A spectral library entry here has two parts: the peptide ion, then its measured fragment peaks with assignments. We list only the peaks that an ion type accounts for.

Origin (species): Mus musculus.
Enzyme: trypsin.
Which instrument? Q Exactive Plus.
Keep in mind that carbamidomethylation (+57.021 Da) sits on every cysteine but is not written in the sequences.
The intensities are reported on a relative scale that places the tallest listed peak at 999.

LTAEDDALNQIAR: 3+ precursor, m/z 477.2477
101.071 <145> [imm(Q)],
102.055 <119> [imm(E)],
112.087 <52> [imm(R-NH3)],
158.092 <64> [y1-NH3],
175.119 <535> [y1],
187.144 <221> [a2],
197.129 <195> [b2-H2O],
215.139 <181> [b2],
229.129 <67> [y2-NH3],
246.156 <476> [y2],
268.165 <106> [b3-H2O],
300.155 <61> [internal DAL],
302.098 <106> [internal DDA],
316.114 <53> [internal AED],
356.193 <57> [internal LNQ],
359.240 <411> [y3],
417.163 <73> [internal TAED],
431.139 <133> [internal AEDD],
469.285 <60> [y4-H2O],
470.272 <92> [y4-NH3],
487.299 <390> [y4],
530.243 <52> [b5],
584.315 <335> [y5-NH3],
601.342 <999> [y5],
645.272 <118> [b6],
697.404 <109> [y6-NH3],
698.298 <111> [b7-H2O],
714.429 <172> [y6],
716.306 <114> [b7],
785.462 <72> [y7],
1015.511 <76> [y9]
Estimated confidence: very high, 99%